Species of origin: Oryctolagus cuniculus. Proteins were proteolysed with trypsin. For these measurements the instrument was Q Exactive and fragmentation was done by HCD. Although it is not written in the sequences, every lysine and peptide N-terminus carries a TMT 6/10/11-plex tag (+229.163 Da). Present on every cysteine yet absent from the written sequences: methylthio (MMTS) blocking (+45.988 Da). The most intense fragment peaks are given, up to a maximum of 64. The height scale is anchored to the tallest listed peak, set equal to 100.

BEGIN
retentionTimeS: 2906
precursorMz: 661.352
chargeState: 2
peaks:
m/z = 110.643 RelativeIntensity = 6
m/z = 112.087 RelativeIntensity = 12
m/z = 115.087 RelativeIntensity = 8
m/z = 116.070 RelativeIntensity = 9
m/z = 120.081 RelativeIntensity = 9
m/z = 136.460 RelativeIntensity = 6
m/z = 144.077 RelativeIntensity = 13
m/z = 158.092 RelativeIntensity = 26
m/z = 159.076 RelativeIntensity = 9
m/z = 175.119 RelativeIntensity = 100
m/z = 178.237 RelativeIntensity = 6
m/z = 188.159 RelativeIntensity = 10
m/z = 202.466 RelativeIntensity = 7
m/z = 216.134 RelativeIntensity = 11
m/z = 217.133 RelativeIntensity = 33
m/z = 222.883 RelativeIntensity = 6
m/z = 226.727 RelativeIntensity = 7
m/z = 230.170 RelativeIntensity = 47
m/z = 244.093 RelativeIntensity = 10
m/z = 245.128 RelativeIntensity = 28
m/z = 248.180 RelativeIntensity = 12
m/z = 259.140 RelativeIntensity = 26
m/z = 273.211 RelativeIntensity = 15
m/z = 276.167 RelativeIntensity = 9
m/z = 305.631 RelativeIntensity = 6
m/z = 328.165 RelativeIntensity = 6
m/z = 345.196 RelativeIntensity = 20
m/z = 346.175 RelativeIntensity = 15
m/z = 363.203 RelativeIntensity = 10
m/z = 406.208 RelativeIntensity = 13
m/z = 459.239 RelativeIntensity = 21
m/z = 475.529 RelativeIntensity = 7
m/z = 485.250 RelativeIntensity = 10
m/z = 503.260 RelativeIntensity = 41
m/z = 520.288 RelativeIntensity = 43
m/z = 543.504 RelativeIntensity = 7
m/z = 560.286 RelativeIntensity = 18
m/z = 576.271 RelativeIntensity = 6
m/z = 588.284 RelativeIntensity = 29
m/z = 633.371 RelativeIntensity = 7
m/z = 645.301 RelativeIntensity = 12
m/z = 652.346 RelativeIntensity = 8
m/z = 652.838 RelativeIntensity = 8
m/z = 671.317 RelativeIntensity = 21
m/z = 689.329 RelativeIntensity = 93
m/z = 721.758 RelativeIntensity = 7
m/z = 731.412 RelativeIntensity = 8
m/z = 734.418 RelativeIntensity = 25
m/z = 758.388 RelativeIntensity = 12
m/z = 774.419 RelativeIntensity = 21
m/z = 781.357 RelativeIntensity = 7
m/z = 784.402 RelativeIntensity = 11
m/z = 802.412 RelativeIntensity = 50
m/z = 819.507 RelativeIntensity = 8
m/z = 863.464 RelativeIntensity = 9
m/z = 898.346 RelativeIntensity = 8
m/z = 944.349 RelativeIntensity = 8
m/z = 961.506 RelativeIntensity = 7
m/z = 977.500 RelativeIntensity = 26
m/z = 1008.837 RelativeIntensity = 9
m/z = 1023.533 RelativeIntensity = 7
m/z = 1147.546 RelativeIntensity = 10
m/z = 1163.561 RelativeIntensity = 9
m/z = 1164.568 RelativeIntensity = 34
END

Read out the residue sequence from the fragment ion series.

The precursor's neutral mass is 1320.689 Da, given m/z 661.352 and charge 2+.

For the y series, read from the C-terminus and start from water plus a proton (19.018):
y1 175.119: +156.101 = R
y2 276.167: +101.048 = T
y4 520.288: +244.121 = maybe F + P, or L/I + M; order not shown
y5 633.371: +113.083 = L/I
y6 734.418: +101.047 = T
y7 863.464: +129.046 = E
y8 977.500: +114.036 = N
Gap between the last y ion and the whole peptide (MH+): 344.20 = D with the terminal +229.16

The b-ion series, read from the N-terminus, with a start of 1.007 (one proton):
b1 345.196: +344.189 = D with the terminal +229.16
b2 459.239: +114.043 = N
b3 588.284: +129.045 = E
b4 689.329: +101.045 = T
b5 802.412: +113.083 = L/I

Partial sequence: DNETL{244.121}TR. Mass does not tell L from I, so L stands for either.

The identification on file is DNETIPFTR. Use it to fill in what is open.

244.121 Da is PF, whose residues add up to 244.121.
Its calculated mass is 1320.688 Da, and the precursor gives 1320.689.

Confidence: 0.99
Annotated peaks: 112.087 (R-NH3 immonium), 120.081 (F immonium), 158.092 (y1-NH3), 175.119 (y1), 217.133 (internal PF-CO), 230.170 (intact tag), 244.093 (internal NE), 245.128 (internal PF), 259.140 (y2-NH3), 276.167 (y2), 328.165 (internal PFT-H2O), 345.196 (b1), 346.175 (internal PFT), 406.208 (y3-NH3), 459.239 (b2), 503.260 (y4-NH3), 520.288 (y4), 560.286 (a3), 588.284 (b3), 633.371 (y5), 652.346 (precursor-H2O²⁺), 652.838 (precursor-NH3²⁺), 671.317 (b4-H2O), 689.329 (b4), 734.418 (y6), 774.419 (a5), 784.402 (b5-H2O), 802.412 (b5), 863.464 (y7), 977.500 (y8)